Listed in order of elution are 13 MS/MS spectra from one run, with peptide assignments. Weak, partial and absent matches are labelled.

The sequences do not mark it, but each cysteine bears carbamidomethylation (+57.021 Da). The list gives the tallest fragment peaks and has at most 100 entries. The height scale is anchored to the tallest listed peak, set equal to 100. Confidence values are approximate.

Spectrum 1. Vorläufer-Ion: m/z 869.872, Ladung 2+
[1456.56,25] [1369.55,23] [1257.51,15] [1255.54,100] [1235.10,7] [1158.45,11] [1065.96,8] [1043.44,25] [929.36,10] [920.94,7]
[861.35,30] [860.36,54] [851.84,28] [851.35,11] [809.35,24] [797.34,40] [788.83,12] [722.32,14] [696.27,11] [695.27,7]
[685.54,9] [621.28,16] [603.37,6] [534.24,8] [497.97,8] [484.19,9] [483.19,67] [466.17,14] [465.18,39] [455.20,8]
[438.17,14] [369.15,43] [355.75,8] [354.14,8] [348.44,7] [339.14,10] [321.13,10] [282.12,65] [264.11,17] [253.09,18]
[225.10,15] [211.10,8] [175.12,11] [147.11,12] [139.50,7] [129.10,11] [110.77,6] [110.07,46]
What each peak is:
147.11 → y1 +K
534.24 → y5
621.28 → y6 +S
722.32 → y7 +T
809.35 → y8 +S
1043.44 → y10 +SF
1255.54 → y12 +PD
1369.55 → y13 +N
797.34 → y15 2+ +HS
282.12 → b3 +SGH
369.15 → b4 +S
483.19 → b5 +N
695.27 → b7 +PD
929.36 → b9 +SF
465.18 → b9 2+
129.10 → y1-H2O
788.83 → y15-NH3 2+
264.11 → b3-H2O
466.17 → b5-NH3
455.20 → a5
860.36 → precursor-H2O 2+
225.10 → int(HS)
321.13 → int(HSN-H2O)
339.14 → int(HSN)
110.07 → imm H
696.27 → b7 isotope
Putative peptide: SGHSNPDSFSTSGSNEK at M+1
Confidence: 99%

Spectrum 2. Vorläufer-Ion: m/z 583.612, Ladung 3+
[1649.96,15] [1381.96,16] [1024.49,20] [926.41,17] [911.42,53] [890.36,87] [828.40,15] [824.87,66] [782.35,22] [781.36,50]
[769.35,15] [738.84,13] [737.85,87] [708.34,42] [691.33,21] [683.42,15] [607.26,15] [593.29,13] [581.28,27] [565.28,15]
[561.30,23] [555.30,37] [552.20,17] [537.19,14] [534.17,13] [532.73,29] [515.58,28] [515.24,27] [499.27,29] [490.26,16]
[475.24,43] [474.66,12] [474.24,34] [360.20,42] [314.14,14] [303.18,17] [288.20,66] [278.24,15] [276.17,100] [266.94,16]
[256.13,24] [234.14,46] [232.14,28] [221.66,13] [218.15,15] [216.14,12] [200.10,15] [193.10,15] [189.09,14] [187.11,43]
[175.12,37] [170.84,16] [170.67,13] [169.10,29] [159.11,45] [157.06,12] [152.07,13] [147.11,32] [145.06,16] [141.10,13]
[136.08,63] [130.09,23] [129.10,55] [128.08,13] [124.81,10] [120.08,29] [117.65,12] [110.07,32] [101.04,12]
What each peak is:
147.11 → y1 +K
218.15 → y2 +A
490.26 → y5 +NAS
691.33 → y7 +NS
911.42 → y9 +GY
1024.49 → y10 +L
581.28 → y11 2+ +H
737.85 → y14 2+ +PSE
781.36 → y15 2+ +S
824.87 → y16 2+ +S
187.11 → b2 +VS
129.10 → y1-H2O
130.09 → y1-NH3
169.10 → b2-H2O
256.13 → b3-H2O
159.11 → a2
110.07 → imm H
136.08 → imm Y
Putative peptide: VSSPSEHLGYNSNASAK at M+1
Confidence: 99%

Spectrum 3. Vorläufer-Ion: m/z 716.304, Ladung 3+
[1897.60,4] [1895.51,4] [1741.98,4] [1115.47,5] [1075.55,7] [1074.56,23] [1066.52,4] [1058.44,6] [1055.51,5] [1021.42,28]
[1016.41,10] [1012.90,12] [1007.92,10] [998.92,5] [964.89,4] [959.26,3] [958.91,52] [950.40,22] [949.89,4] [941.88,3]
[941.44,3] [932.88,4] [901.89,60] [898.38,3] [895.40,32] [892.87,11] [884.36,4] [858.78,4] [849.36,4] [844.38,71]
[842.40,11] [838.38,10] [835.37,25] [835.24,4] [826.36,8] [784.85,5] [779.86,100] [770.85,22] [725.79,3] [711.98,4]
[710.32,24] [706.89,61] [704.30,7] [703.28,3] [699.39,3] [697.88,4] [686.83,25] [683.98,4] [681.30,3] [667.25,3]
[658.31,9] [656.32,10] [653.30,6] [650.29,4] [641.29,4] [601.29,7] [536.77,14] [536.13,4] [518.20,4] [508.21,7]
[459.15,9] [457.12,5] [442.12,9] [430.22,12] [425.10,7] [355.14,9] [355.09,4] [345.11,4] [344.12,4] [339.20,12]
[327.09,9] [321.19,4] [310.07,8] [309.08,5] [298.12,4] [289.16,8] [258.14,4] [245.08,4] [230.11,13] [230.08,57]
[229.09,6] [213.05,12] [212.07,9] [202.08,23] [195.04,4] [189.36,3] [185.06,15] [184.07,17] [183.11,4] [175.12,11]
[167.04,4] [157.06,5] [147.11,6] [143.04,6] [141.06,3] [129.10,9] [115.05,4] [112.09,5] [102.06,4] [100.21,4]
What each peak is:
175.12 → y1 +R
430.22 → y6 2+
536.77 → y8 2+ +NV
601.29 → y9 2+ +E
658.31 → y10 2+ +N
686.83 → y11 2+ +G
779.86 → y13 2+ +EG
844.38 → y14 2+ +E
901.89 → y15 2+ +D
958.91 → y16 2+ +N
1016.41 → y17 2+ +D
230.08 → b2 +ND
344.12 → b3 +N
459.15 → b4 +D
656.32 → y5-NH3
842.40 → y6-NH3
1055.51 → y8-NH3
770.85 → y13-H2O 2+
835.37 → y14-H2O 2+
950.40 → y16-NH3 2+
1007.92 → y17-NH3 2+
212.07 → b2-H2O
213.05 → b2-NH3
327.09 → b3-NH3
442.12 → b4-NH3
202.08 → a2
115.05 → int(GG)
229.09 → int(NN)
245.08 → int(DE)
345.11 → int(DND)
102.06 → imm E
112.09 → imm R-NH3
Putative peptide: NDNDEEGGNENVWNNNRR at M+1
Confidence: 99%

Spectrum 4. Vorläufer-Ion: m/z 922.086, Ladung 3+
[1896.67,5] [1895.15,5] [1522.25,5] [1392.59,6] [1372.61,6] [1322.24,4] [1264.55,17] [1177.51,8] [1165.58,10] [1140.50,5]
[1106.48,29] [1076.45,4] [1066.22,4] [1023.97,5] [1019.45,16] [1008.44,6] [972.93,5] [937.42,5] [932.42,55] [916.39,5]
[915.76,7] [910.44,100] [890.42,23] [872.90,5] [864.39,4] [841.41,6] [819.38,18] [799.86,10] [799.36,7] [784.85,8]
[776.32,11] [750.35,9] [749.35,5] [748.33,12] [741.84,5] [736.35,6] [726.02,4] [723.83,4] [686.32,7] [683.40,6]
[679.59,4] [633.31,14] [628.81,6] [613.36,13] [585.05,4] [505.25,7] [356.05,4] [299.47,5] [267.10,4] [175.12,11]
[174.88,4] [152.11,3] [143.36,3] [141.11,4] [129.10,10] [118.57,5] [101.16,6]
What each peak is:
175.12 → y1 +R
505.25 → y5
633.31 → y6 +Q
748.33 → y7 +D
819.38 → y8 +A
890.42 → y9 +A
1019.45 → y10 +E
1106.48 → y11 +S
1177.51 → y12 +A
1264.55 → y13 +S
1392.59 → y15 +GA
613.36 → b5
628.81 → b11 2+
686.32 → b12 2+ +D
750.35 → b14 2+ +GA
872.90 → b17 2+ +SAS
937.42 → b18 2+ +E
972.93 → b19 2+ +A
1008.44 → b20 2+ +A
741.84 → b14-NH3 2+
784.85 → b15-H2O 2+
864.39 → b17-NH3 2+
915.76 → precursor-H2O 3+
Putative peptide: KEQVKPETSNDDGASASEAADQGAAMR at M+1
Confidence: 99%

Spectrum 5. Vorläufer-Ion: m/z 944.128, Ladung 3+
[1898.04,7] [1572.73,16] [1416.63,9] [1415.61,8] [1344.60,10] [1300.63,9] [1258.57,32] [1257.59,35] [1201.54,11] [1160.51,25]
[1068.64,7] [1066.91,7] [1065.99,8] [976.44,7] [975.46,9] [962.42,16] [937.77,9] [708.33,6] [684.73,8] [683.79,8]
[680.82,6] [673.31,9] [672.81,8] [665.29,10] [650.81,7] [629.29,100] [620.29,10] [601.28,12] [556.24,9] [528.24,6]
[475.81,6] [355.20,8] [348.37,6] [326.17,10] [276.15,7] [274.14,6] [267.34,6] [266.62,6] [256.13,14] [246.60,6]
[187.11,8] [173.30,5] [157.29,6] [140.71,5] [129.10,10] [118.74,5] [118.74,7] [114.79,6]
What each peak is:
276.15 → y2 +EK
528.24 → y4 +HD
665.29 → y5 +H
962.42 → y8 +PAE
1160.51 → y10 +PT
1257.59 → y11 +P
629.29 → y11 2+
1344.60 → y12 +S
672.81 → y12 2+
708.33 → y13 2+ +A
187.11 → b2 +VS
274.14 → b3 +S
975.46 → b9
1201.54 → b11 +PE
601.28 → b11 2+
1300.63 → b12 +V
650.81 → b12 2+
129.10 → y1-H2O
620.29 → y11-H2O 2+
256.13 → b3-H2O
355.20 → b4-H2O
937.77 → precursor-NH3 3+
326.17 → int(PEV)
673.31 → y12 2+ isotope
Putative peptide: VSSVSEEKEPEVIASPPTPAEHHDEK at M+2
Confidence: 99%

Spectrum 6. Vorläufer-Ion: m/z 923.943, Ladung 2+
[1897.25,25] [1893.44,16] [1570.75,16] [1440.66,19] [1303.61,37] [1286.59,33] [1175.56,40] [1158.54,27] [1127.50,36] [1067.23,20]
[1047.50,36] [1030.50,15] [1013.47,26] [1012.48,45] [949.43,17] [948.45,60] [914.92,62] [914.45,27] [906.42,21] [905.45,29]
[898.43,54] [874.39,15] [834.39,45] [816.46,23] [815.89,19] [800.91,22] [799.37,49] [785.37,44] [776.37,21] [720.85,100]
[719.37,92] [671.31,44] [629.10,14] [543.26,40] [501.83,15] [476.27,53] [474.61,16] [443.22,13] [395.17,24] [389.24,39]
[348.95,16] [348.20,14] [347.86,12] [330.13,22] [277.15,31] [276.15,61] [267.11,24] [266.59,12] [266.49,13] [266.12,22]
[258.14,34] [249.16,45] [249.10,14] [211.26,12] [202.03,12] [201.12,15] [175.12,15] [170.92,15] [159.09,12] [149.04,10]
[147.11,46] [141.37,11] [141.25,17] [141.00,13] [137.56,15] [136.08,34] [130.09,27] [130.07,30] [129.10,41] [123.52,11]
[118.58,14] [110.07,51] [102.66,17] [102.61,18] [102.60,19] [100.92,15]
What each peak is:
147.11 → y1 +K
276.15 → y2 +E
389.24 → y3 +L
476.27 → y4 +S
719.37 → y6 +GW
834.39 → y7 +N[Deamidated]
948.45 → y8 +N
1047.50 → y9 +V
1175.56 → y10 +Q
1303.61 → y11 +Q
1440.66 → y12 +H
720.85 → y12 2+
785.37 → y13 2+ +E
277.15 → b2 +YI
543.26 → b4 +EH
671.31 → b5 +Q
799.37 → b6 +Q
898.43 → b7 +V
1012.48 → b8 +N
1127.50 → b9 +N[Deamidated]
1570.75 → b13
129.10 → y1-H2O
130.09 → y1-NH3
258.14 → y2-H2O
1030.50 → y9-NH3
1158.54 → y10-NH3
1286.59 → y11-NH3
776.37 → y13-H2O 2+
249.16 → a2
914.45 → precursor-H2O 2+
914.92 → precursor-NH3 2+
201.12 → int(SL)
249.10 → int(EH-H2O)
266.12 → int(HQ)
267.11 → int(EH)
395.17 → int(EHQ)
110.07 → imm H
136.08 → imm Y
159.09 → imm W
Putative peptide: YIEHQQVNN[Deamidated]GWSLEK at M+1
Confidence: 90%

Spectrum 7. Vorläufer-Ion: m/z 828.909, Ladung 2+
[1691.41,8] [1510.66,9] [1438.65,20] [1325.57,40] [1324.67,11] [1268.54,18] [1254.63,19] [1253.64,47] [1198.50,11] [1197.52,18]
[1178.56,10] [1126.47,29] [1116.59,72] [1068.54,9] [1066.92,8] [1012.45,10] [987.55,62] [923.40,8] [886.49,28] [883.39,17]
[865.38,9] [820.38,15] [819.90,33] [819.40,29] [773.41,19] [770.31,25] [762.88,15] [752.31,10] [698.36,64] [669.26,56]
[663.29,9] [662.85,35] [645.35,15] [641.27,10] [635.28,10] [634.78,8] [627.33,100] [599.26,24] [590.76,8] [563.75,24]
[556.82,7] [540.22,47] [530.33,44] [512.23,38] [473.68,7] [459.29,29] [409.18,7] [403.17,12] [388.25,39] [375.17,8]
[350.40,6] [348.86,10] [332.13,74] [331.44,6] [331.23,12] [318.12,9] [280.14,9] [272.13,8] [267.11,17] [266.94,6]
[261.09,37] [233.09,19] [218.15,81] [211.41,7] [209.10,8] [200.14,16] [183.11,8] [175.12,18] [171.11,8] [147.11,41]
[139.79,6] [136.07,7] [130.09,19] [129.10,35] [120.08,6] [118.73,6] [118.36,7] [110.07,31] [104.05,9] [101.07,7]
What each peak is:
147.11 → y1 +K
218.15 → y2 +A
331.23 → y3 +L
388.25 → y4 +G
459.29 → y5 +A
530.33 → y6 +A
645.35 → y7 +D
773.41 → y8 +Q
886.49 → y9 +L
987.55 → y10 +T
1116.59 → y11 +E
1253.64 → y12 +H
627.33 → y12 2+
1324.67 → y13 +A
662.85 → y13 2+
698.36 → y14 2+ +A
762.88 → y15 2+ +E
261.09 → b2 +ME
332.13 → b3 +A
403.17 → b4 +A
540.22 → b5 +H
669.26 → b6 +E
770.31 → b7 +T
883.39 → b8 +L
1126.47 → b10 +QD
563.75 → b10 2+
1197.52 → b11 +A
599.26 → b11 2+
1268.54 → b12 +A
634.78 → b12 2+
1325.57 → b13 +G
663.29 → b13 2+
1438.65 → b14 +L
129.10 → y1-H2O
130.09 → y1-NH3
200.14 → y2-H2O
752.31 → b7-H2O
865.38 → b8-H2O
590.76 → b11-NH3 2+
233.09 → a2
375.17 → a4
512.23 → a5
641.27 → a6
819.40 → precursor-H2O 2+
819.90 → precursor-NH3 2+
171.11 → int(GL)
209.10 → int(AH)
267.11 → int(HE)
272.13 → int(EAA)
280.14 → int(AAH)
409.18 → int(EAAH)
101.07 → imm Q
104.05 → imm M
110.07 → imm H
Putative peptide: MEAAHETLQDAAGLAK at M+1
Confidence: 99%

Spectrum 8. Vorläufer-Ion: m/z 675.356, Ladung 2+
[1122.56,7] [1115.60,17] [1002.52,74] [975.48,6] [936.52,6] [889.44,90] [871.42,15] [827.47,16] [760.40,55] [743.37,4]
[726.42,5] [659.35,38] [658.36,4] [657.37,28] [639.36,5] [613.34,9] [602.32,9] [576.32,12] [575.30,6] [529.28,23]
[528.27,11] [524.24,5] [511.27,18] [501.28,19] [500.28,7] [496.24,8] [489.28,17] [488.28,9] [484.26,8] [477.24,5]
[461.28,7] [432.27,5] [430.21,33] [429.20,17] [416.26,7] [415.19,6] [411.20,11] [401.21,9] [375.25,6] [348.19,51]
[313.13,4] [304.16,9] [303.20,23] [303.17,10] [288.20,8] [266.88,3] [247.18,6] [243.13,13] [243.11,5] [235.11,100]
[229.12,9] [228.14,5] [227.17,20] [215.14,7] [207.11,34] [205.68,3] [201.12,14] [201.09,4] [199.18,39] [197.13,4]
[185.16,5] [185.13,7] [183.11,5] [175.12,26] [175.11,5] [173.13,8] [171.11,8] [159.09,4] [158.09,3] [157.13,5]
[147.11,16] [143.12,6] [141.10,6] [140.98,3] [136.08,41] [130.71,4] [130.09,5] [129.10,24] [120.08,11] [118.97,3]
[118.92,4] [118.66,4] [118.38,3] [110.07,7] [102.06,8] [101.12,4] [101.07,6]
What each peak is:
175.12 → y1 +R
288.20 → y2 +L
416.26 → y3 +Q
602.32 → y5 +GQ[Deamidated]
659.35 → y6 +G
760.40 → y7 +T
889.44 → y8 +E
1002.52 → y9 +I
1115.60 → y10 +I
235.11 → b2 +YA
348.19 → b3 +I
461.28 → b4 +I
158.09 → y1-NH3
528.27 → y4-NH3
743.37 → y7-NH3
871.42 → y8-H2O
207.11 → a2
157.13 → int(AI-CO)
185.13 → int(AI)
199.18 → int(II-CO)
215.14 → int(IE-CO)
227.17 → int(II)
243.13 → int(IE)
101.07 → imm Q
102.06 → imm E
136.08 → imm Y
Putative peptide: YAIIETGGQ[Deamidated]QLR
Confidence: 85%
Could also be: YAIIETGGQQ[Deamidated]LR (confidence 15%)
The site of the modification is ambiguous.

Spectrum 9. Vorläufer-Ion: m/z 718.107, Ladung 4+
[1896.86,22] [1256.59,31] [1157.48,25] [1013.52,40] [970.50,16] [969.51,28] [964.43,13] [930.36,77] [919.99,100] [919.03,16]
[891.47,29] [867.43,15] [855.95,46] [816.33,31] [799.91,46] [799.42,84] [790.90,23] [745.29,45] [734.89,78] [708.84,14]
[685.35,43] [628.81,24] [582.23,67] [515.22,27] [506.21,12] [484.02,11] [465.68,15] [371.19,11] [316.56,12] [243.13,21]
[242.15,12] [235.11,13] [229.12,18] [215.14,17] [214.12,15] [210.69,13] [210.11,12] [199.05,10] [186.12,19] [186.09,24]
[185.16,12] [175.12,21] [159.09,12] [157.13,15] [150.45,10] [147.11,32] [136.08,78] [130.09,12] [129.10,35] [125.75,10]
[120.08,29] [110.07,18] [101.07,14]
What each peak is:
147.11 → y1 +K
1013.52 → y9
628.81 → y11 2+ +NE
685.35 → y12 2+ +I
734.89 → y13 2+ +V
799.42 → y14 2+ +E
855.95 → y15 2+ +I
891.47 → y16 2+ +A
919.99 → y17 2+ +G
969.51 → y18 2+ +V
582.23 → b5
745.29 → b6 +Y
816.33 → b7 +A
930.36 → b8 +N
465.68 → b8 2+
515.22 → b9 2+ +V
1157.48 → b11 +GA
129.10 → y1-H2O
130.09 → y1-NH3
790.90 → y14-NH3 2+
506.21 → b9-H2O 2+
186.09 → int(AN)
186.12 → int(NV-CO)
214.12 → int(NV)
215.14 → int(IE-CO)
229.12 → int(EV)
235.11 → int(YA)
242.15 → int(GAI)
243.13 → int(IE)
371.19 → int(GAIE)
110.07 → imm H
136.08 → imm Y
Putative peptide: HTNNN[Deamidated]YANVGAIEVINEPRPQTSAEK at M+2
Confidence: 35%
Could also be: HTN[Deamidated]NNYANVGAIEVINEPRPQTSAEK at M+2 (confidence 30%); HTNN[Deamidated]NYANVGAIEVINEPRPQTSAEK at M+2 (confidence 25%)

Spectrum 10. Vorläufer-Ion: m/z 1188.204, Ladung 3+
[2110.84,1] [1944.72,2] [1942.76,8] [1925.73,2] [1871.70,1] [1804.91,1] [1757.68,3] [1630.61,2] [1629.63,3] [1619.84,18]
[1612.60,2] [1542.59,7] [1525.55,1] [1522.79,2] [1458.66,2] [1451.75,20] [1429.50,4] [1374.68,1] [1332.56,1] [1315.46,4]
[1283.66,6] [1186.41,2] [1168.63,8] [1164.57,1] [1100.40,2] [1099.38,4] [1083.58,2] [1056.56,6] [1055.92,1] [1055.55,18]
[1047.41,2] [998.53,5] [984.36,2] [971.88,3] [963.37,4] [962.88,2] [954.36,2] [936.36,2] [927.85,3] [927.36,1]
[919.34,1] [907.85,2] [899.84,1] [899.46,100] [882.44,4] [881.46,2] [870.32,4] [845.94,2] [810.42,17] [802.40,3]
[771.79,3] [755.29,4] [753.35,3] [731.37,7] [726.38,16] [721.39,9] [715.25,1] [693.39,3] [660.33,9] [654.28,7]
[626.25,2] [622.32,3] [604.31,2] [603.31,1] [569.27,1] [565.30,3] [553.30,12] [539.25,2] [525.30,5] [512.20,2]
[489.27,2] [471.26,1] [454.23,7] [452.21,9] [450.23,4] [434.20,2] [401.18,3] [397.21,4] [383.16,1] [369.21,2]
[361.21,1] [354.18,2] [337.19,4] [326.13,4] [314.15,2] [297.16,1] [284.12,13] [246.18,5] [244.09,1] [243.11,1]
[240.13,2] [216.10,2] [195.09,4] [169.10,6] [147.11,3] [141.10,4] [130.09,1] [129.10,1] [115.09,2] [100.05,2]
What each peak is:
147.11 → y1 +K
246.18 → y2 +V
361.21 → y3 +D
489.27 → y4 +Q
603.31 → y5 +N
660.33 → y6 +G
731.37 → y7 +A
802.40 → y8 +A
899.46 → y9 +P
450.23 → y9 2+
998.53 → y10 +V
1055.55 → y11 +G
1168.63 → y12 +L
1283.66 → y13 +D
1451.75 → y15 +PA
726.38 → y15 2+
1522.79 → y16 +A
1619.84 → y17 +P
810.42 → y17 2+
845.94 → y18 2+ +A
1804.91 → y20 +GG
195.09 → b2 +GH
326.13 → b3 +M
512.20 → b4 +W
626.25 → b5 +N
755.29 → b6 +E
870.32 → b7 +D
984.36 → b8 +N
1099.38 → b9 +D
1186.41 → b10 +S
1315.46 → b11 +E
1429.50 → b12 +N
715.25 → b12 2+
1542.59 → b13 +L
771.79 → b13 2+
1629.63 → b14 +S
1757.68 → b15 +Q
907.85 → b16 2+ +G
1871.70 → b17 +G
936.36 → b17 2+
1942.76 → b18 +A
971.88 → b18 2+
2110.84 → b20 +PA
1055.92 → b20 2+
129.10 → y1-H2O
130.09 → y1-NH3
471.26 → y4-H2O
881.46 → y9-H2O
882.44 → y9-NH3
1525.55 → b13-NH3
1612.60 → b14-NH3
927.36 → b17-H2O 2+
927.85 → b17-NH3 2+
1925.73 → b18-NH3
962.88 → b18-H2O 2+
963.37 → b18-NH3 2+
1047.41 → b20-NH3 2+
141.10 → int(AP-CO)
169.10 → int(AP)
216.10 → int(SQ)
240.13 → int(APA)
243.11 → int(NQ)
244.09 → int(NE)
284.12 → int(PAD)
297.16 → int(GAPA)
314.15 → int(QGGA)
337.19 → int(APAP)
397.21 → int(PADL)
452.21 → int(PAPAD)
454.23 → int(PADLG)
539.25 → int(PAAGNQ)
553.30 → int(PADLGV)
565.30 → int(PAPADL)
604.31 → y5 isotope
Putative peptide: GHMWNEDNDSENLSQGGAPAPADLGVPAAGNQDVK at M+1
Confidence: 99%

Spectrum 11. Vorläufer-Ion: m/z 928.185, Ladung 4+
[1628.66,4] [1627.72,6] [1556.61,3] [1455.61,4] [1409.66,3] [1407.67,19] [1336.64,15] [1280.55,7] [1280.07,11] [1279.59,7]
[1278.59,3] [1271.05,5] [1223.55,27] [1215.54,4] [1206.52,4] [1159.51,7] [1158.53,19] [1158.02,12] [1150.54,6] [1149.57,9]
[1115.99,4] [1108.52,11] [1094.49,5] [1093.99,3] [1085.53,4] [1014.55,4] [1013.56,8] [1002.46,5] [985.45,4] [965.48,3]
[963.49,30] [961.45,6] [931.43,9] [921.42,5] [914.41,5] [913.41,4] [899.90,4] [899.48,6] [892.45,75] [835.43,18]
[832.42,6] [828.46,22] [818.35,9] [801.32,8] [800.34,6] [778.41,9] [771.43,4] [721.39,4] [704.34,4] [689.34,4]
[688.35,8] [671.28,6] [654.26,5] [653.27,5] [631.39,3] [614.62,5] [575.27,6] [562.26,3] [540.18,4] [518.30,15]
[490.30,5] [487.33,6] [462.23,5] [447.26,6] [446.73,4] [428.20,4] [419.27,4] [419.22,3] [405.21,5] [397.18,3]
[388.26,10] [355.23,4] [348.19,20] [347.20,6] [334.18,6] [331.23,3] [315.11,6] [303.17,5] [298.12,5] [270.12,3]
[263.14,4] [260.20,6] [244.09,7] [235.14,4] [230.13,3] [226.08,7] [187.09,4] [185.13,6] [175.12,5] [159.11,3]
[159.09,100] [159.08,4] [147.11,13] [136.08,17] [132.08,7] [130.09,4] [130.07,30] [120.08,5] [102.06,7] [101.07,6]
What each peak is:
147.11 → y1 +K
260.20 → y2 +I
331.23 → y3 +A
388.26 → y4 +G
487.33 → y5 +V
721.39 → y7 +SM[Oxidation]
778.41 → y8 +G
835.43 → y9 +G
892.45 → y10 +G
446.73 → y10 2+
963.49 → y11 +A
1149.57 → y12 +W
244.09 → b2 +EN
671.28 → b6
818.35 → b7 +F
931.43 → b8 +I
1002.46 → b9 +A
130.09 → y1-NH3
771.43 → y9-CH4SO
828.46 → y10-CH4SO
226.08 → b2-H2O
540.18 → b5-H2O
653.27 → b6-H2O
654.26 → b6-NH3
800.34 → b7-H2O
801.32 → b7-NH3
913.41 → b8-H2O
914.41 → b8-NH3
985.45 → b9-NH3
1206.52 → b22-NH3 2+
1271.05 → b23-NH3 2+
102.06 → a1
185.13 → int(IA)
315.11 → int(PGC)
428.20 → int(PGCL)
688.35 → int(PGCLFI)
101.07 → imm Q
120.08 → imm F
159.09 → imm W
Putative peptide: ENPGCLFIATNCDAVTHLTDAQEWAGGGSM[Oxidation]VGAIK at M+3
Confidence: 70%
Could also be: ENPGCLFIATN[Deamidated]CDAVTHLTDAQEWAGGGSM[Oxidation]VGAIK at M+2 (confidence 20%); ENPGCLFIATNCDAVTHLTDAQ[Deamidated]EWAGGGSM[Oxidation]VGAIK at M+2 (confidence 5%)
Either deamidation, or the instrument picked a heavier isotope.

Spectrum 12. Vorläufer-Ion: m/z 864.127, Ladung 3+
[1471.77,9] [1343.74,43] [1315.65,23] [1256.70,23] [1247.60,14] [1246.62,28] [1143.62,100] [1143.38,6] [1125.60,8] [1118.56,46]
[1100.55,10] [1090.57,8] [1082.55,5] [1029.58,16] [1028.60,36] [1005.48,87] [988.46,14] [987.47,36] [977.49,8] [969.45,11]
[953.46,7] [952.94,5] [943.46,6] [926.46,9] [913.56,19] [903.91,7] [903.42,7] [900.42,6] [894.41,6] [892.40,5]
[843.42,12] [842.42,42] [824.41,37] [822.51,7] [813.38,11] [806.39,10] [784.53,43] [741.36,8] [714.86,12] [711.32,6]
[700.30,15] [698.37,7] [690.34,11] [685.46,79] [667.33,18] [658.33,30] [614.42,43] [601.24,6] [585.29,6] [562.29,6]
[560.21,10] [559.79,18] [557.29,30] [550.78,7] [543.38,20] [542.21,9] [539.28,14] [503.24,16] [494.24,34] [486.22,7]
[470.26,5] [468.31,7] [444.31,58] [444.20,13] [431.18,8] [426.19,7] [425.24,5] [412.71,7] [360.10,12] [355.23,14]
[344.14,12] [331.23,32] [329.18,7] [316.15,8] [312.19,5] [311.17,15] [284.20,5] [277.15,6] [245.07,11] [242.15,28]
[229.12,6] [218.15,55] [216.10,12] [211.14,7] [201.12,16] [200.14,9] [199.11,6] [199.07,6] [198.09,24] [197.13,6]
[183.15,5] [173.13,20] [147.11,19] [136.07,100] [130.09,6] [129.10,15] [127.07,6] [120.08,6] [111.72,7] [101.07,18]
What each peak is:
147.11 → y1 +K
218.15 → y2 +A
331.23 → y3 +I
444.31 → y4 +L
543.38 → y5 +V
614.42 → y6 +A
685.46 → y7 +A
784.53 → y8 +V
913.56 → y9 +E
1028.60 → y10 +D
1143.62 → y11 +D
1256.70 → y12 +L
1343.74 → y13 +S
211.14 → b2 +LP
312.19 → b3 +T
470.26 → b5 +TG
557.29 → b6 +S
741.36 → b8 +PS
842.42 → b9 +T
1005.48 → b10 +Y
1118.56 → b11 +L
1246.62 → b12 +Q
129.10 → y1-H2O
130.09 → y1-NH3
200.14 → y2-H2O
201.12 → y2-NH3
1125.60 → y11-H2O
539.28 → b6-H2O
824.41 → b9-H2O
987.47 → b10-H2O
1100.55 → b11-H2O
1315.65 → b13-H2O
183.15 → a2
284.20 → a3
977.49 → a10
1090.57 → a11
198.09 → int(QS-H2O)
199.11 → int(PT)
216.10 → int(QS)
229.12 → int(LD)
242.15 → int(LQ)
245.07 → int(DE)
277.15 → int(YL)
311.17 → int(LQS-H2O)
316.15 → int(SLD)
329.18 → int(LQS)
344.14 → int(LDD)
355.23 → int(AAVL)
360.10 → int(DDE)
431.18 → int(SLDD)
444.20 → int(QSLD)
562.29 → int(PSTYL)
690.34 → int(PSTYLQ)
101.07 → imm Q
136.07 → imm Y
Putative peptide: LPTTGSPSTYLQSLDDEVAAVLIAK at M+1
Confidence: 90%
Could also be: PLTTGSPSTYLQSLDDEVAAVLIAK at M+1 (confidence 10%)
The order of two neighbouring residues is in doubt.

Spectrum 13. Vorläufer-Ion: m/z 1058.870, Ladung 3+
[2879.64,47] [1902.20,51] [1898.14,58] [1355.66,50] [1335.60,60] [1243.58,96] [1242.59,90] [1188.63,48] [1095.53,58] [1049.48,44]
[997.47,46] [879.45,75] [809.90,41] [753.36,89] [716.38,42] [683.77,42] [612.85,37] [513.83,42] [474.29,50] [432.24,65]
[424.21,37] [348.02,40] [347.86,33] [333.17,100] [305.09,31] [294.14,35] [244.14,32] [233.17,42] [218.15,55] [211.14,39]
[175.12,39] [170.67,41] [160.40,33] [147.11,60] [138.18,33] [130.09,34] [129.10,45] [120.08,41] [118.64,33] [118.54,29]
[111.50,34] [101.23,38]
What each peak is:
147.11 → y1 +K
218.15 → y2 +A
333.17 → y3 +D
432.24 → y4 +V
716.38 → y7 +GQV
879.45 → y8 +Y
1095.53 → y10 +SE
1242.59 → y11 +F
1355.66 → y12 +L
1335.60 → b12
129.10 → y1-H2O
130.09 → y1-NH3
233.17 → a2
120.08 → imm F
1243.58 → y11 isotope
Putative peptide: IFTGNLSWSVDDVALAQLFSEYGQVVDAK at M+2
Confidence: 90%

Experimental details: Biological source: Marchantia polymorpha. Sample conditions: run type: fraction series; material: thallus with rhizoids; pooled conditions: Tak-1, Tak-2, Mpfer-1, Mpmri-1; extract: strong cation exchange fractionation; fraction: SCX fraction 7. Cleavage enzyme: trypsin. Tandem mass spectra were obtained on Q Exactive Plus by means of HCD fragmentation.